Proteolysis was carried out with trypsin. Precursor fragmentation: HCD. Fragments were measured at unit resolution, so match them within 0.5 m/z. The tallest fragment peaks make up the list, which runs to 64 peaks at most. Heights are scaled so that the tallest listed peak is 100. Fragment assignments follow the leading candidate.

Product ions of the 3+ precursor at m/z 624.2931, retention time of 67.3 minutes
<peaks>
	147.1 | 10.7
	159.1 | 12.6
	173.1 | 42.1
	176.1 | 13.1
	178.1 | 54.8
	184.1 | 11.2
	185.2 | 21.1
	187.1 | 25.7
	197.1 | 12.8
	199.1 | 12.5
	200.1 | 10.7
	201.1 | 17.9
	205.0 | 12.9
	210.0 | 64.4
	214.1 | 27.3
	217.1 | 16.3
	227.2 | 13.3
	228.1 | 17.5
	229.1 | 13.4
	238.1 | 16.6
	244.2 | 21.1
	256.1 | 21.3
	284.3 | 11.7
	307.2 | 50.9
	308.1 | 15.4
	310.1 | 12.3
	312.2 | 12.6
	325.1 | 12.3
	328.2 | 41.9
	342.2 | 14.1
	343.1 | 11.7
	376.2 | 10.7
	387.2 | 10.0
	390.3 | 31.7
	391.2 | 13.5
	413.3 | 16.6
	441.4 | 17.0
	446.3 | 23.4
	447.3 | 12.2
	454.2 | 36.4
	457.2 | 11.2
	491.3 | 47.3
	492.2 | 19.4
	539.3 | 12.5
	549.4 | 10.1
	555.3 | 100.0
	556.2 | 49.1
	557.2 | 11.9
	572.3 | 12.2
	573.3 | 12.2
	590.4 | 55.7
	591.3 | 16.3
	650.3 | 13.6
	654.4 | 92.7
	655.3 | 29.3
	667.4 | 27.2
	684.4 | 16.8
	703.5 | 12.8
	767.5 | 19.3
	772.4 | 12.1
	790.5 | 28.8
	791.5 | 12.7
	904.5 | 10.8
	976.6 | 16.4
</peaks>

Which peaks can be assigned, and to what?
[(147.1, "y1"), (197.1, "b2-NH3"), (214.1, "b2"), (307.2, "y2"), (328.2, "b3"), (413.3, "a4"), (454.2, "y3"), (539.3, "b5-NH3"), (555.3, "y4"), (654.4, "y5"), (655.3, "y5 iso1"), (684.4, "b6"), (767.5, "y6"), (772.4, "y13 2+")]

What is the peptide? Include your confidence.
VNNLDQFGESIVTM[Oxidation]C[Carbamidomethyl]K
Certainty: 99%
Not ruled out: none close